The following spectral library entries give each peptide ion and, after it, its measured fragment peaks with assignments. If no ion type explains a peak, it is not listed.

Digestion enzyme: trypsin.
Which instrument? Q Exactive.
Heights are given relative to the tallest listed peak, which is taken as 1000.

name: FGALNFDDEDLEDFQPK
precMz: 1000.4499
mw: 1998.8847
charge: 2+
ProductMz,Height,Annotation
147.113,167,y_1
205.097,946,b_2
226.155,124,y_2-H2O
242.150,156,internal-GAL
244.166,815,y_2
276.134,1000,b_3
486.235,150,b_5-NH3
519.293,351,y_4
876.449,116,y_7
1350.568,312,y_11
1497.639,174,y_12
1611.675,116,y_13
Certainty: almost certain

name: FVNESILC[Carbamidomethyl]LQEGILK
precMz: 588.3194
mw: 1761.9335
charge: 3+
ProductMz,Height,Annotation
129.103,447,y_1-H2O
130.087,297,y_1-NH3
133.043,270,immonium C(cam)
147.113,1000,y_1
219.150,252,a_2
247.144,228,b_2
260.197,300,y_2
430.304,264,y_4
559.345,265,y_5
687.401,382,y_6
800.489,305,y_7
960.518,443,y_8
Certainty: almost certain

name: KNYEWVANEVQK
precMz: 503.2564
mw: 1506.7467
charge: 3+
ProductMz,Height,Annotation
129.103,951,y_1-H2O
130.087,366,y_1-NH3
136.076,318,immonium Y
147.113,597,y_1
159.092,1000,immonium W
257.161,282,y_2-H2O
258.145,431,y_2-NH3
275.171,113,y_2
315.130,328,internal-ANE
374.240,298,y_3
407.156,113,internal-NYE
617.325,137,y_5
688.362,786,y_6
721.329,556,b_5
Certainty: almost certain